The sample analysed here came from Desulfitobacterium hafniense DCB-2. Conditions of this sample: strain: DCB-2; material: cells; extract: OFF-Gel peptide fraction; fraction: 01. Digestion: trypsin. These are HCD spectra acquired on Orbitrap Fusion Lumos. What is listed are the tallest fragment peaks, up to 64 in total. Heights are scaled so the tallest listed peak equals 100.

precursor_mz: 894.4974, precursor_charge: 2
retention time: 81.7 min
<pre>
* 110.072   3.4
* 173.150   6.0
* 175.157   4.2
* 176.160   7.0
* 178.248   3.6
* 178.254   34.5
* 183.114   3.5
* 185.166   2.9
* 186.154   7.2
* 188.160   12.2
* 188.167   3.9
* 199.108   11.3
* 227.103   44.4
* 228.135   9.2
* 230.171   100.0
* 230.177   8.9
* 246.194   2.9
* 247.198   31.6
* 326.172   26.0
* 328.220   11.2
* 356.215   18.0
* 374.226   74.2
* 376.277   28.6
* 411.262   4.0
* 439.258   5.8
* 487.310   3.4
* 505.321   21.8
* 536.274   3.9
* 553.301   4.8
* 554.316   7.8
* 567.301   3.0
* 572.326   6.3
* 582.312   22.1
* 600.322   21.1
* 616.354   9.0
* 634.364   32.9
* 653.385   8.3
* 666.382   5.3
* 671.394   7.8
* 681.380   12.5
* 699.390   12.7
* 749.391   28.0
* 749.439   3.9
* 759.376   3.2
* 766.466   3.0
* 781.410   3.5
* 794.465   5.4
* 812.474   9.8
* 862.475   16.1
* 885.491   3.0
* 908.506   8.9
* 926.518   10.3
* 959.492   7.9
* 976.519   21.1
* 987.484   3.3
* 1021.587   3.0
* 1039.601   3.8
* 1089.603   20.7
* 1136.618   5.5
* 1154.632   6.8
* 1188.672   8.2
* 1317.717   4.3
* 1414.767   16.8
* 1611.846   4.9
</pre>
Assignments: no assignments
Potential peptides: none found
Observed mass: 1786.980 Da